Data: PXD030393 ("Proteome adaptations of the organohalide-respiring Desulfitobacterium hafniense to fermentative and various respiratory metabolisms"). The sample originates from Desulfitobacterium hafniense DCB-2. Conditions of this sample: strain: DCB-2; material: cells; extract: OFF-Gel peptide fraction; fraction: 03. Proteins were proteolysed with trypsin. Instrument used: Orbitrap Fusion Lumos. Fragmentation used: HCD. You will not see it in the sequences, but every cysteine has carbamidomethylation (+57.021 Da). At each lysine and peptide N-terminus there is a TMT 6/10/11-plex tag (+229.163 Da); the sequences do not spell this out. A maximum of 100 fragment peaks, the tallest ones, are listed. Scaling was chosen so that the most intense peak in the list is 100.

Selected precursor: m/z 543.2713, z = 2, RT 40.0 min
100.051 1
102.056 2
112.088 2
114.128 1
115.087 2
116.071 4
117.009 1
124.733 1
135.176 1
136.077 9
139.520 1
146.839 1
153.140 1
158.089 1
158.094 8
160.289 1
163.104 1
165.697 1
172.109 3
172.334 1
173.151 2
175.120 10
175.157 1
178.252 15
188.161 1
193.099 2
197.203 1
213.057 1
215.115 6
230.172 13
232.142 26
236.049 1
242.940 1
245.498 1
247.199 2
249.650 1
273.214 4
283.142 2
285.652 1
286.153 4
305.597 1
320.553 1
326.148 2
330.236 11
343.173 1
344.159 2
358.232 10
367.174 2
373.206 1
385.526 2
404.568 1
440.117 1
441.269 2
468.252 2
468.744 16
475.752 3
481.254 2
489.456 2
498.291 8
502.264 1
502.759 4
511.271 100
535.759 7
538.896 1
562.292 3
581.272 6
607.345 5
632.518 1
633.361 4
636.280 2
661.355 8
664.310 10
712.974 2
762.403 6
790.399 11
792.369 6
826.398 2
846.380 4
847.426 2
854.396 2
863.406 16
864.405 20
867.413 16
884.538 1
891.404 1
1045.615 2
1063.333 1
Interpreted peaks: 102.056: E immonium, 112.088: R-NH3 immonium, 136.077: Y immonium, 158.094: y1-NH3, 175.120: y1, 215.115: y2-NH3, 230.172: whole tag, 232.142: y2, 330.236: a1, 343.173: y3-H2O, 344.159: y3-NH3, 358.232: b1, 441.269: b2-CH4SO, 498.291: b3-CH4SO, 511.271: prec-CH4SO 2+, 562.292: b3, 581.272: y5, 661.355: b4-CH4SO, 664.310: y6-CH4SO, 790.399: b5-CH4SO, 826.398: a5, 847.426: b6-CH4SO, 854.396: b5
Top hit: QM(ox)GYEGR
Certainty: confident, 98%
Chemical formula: C42[13C]4H73N12[15N]O15S; Error: +9.8 ppm; Bonds covered: 5 of 6; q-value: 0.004; Protein's organism: Desulfitobacterium hafniense; Observed mass: 1084.528 Da; Order taken from the database: Y4-E5